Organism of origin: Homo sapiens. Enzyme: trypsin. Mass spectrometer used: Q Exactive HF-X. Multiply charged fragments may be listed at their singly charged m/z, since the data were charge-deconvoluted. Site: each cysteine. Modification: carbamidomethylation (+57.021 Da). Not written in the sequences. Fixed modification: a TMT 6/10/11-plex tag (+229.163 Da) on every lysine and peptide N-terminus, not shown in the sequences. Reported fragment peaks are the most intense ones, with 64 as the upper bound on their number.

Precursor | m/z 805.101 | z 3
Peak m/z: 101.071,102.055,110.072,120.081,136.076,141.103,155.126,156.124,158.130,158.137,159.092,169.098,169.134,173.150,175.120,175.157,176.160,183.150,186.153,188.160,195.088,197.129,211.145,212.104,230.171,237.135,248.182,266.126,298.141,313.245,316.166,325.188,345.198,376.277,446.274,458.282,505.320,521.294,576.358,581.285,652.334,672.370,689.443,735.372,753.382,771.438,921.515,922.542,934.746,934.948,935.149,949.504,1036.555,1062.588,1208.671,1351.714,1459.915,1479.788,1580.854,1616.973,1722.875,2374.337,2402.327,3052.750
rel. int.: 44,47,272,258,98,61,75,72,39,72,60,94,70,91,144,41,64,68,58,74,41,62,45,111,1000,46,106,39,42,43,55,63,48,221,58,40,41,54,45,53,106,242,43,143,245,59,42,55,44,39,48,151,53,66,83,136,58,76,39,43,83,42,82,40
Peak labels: 175.120 is y1+ | 446.274 is y4+ | 672.370 is y6+ | 771.438 is y7+ | 1036.555 is y10+ | 1351.714 is y13+ | 521.294 is b3+ | 652.334 is b4+ | 753.382 is b5+ | 949.504 is b7+ | 1062.588 is b8+ | 735.372 is b5-H2O+ | 921.515 is a7+ | 266.126 is int. AGH | 298.141 is int. PEA | 316.166 is int. PAF | 581.285 is int. PAFAGH | 102.055 is Imm-E | 110.072 is Imm-H | 120.081 is Imm-F | 230.171 is intact tag
Sequence: SFGMTPVLPAFAGHVPEAVTR
Posterior probability: 99%
Competing matches: none found
Monoisotopic mass: 2412.2827 Da; Species: Homo sapiens; Measured neutral mass: 2412.281 Da; Residues the ladder does not order: S1-G3, P6-V7, P9-F11, A12-H14, P16-E17, A18-T20